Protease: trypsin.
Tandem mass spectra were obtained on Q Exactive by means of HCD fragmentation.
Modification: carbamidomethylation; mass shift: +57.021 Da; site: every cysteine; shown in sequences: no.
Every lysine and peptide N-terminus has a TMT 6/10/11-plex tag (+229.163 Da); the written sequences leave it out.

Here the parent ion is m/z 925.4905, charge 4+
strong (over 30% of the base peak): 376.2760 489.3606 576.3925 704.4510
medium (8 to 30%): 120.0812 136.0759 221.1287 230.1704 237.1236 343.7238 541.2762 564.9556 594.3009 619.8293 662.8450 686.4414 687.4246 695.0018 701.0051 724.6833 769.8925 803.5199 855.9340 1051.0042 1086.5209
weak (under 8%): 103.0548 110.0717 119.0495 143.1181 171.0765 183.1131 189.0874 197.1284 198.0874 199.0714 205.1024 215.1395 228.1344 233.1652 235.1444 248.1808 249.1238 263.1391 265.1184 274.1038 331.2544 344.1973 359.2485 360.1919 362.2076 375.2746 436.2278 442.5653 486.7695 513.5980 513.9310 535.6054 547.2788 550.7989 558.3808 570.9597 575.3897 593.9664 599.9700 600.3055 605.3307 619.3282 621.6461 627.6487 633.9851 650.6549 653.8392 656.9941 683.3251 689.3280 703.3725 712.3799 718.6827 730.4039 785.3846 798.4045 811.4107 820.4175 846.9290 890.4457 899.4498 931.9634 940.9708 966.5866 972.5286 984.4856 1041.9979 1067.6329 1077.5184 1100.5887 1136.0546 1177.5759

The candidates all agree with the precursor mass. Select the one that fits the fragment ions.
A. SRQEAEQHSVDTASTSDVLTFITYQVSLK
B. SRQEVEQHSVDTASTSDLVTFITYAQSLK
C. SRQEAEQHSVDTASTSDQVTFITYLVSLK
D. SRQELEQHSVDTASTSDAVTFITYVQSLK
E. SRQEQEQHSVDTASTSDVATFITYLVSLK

D
Tally of matched b and y ions: 8 for A, 5 for B, 4 for C, 28 for D and 4 for E.

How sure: 99%
Assigned peaks:
110.07 H immonium
120.08 F immonium
136.08 Y immonium
171.08 int. ST-H2O
189.09 int. ST
197.13 int. IT-H2O
215.14 int. IT
221.13 int. TF-CO
228.13 int. VQ
230.17 whole tag
235.14 int. YV-CO
237.12 int. TY-CO
249.12 int. TF
263.14 int. YV
265.12 int. TY
274.10 int. SDA
343.72 y4-H2O++
344.20 int. TFI-H2O
359.25 y1-NH3
362.21 int. TFI
376.28 y1
486.77 b6++
489.36 y2
513.60 b11+++
513.93 b11+++ iso1
547.28 b12+++
550.80 b7++
558.38 y3-H2O
570.96 b13+++
576.39 y3
599.97 b14+++
600.31 b14+++ iso1
619.33 b8++
619.83 b8++ iso1
653.84 b9-H2O++
662.85 b9++
686.44 y4-H2O
687.42 y4-NH3
701.01 b17+++
703.37 b10-H2O++
704.45 y4
712.38 b10++
724.68 b18+++
730.40 b4
769.89 b11++
803.52 y5
811.41 b12-H2O++
820.42 b12++
846.93 b13-H2O++
855.93 b13++
890.45 b14-H2O++
899.45 b14++
940.97 b15-H2O++
966.59 y6
972.53 b6
984.49 b16-H2O++
1042.00 b17-H2O++
1051.00 b17++
1067.63 y7
1077.52 b18-H2O++
1086.52 b18++
1100.59 b7
1136.05 b19++
1177.58 b20-H2O++